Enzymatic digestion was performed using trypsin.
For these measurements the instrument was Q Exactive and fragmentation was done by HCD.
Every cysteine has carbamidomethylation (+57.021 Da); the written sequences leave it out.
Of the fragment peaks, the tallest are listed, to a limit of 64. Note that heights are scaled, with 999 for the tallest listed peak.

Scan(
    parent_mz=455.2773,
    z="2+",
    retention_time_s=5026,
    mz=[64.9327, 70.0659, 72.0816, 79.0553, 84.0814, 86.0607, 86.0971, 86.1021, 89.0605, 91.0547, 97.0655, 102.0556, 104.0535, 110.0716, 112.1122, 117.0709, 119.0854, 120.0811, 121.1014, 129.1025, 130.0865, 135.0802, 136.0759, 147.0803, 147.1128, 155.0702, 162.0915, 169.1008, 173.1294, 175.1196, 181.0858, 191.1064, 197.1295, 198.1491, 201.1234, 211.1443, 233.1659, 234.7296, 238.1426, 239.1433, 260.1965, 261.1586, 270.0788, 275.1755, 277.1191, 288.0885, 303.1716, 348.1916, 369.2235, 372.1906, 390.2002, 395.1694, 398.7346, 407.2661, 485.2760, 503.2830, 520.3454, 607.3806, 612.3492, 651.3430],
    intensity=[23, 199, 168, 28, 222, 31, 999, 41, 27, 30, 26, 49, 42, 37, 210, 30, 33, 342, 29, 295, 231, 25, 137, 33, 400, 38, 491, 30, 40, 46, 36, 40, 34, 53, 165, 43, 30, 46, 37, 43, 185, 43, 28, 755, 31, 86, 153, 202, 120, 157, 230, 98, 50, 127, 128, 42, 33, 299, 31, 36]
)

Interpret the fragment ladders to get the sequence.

The precursor sits at m/z 455.2773 with charge 2+, so the neutral mass is 908.540 Da.

The y series goes from the C-terminus, and its starting value is water plus a proton (19.018):
y1 147.1128: +128.0950 = K
y2 260.1965: +113.0837 = L/I
y3 407.2661: +147.0696 = F
y4 520.3454: +113.0793 = L/I
Going from the last y ion to the whole peptide (MH+): 389.20 = an unassigned stretch

The b series goes from the N-terminus, and its starting value is a proton (1.007):
b2 277.1191: +276.1118 = tentatively E + F, order unknown
b3 390.2002: +113.0811 = L/I
b4 503.2830: +113.0828 = L/I
Gap from the last b ion to MH+ - H2O: 388.25 = an unassigned stretch

From these steps alone: <276.1118>LLFLK. Mass does not tell L from I, so L stands for either.

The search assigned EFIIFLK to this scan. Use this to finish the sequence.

276.1118: EF, 276.111 by calculation
Total: 908.537 Da calculated, 908.540 Da from the precursor.

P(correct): 0.95
Fragment annotation:
86.0971: immonium L/I
147.1128: y1
120.0811: immonium F
129.1025: y1-H2O
130.0865: y1-NH3
390.2002: b3
84.0814: immonium K-NH3
260.1965: y2
372.1906: b3-H2O
485.2760: b4-H2O
407.2661: y3
102.0556: a1
503.2830: b4
520.3454: y4
277.1191: b2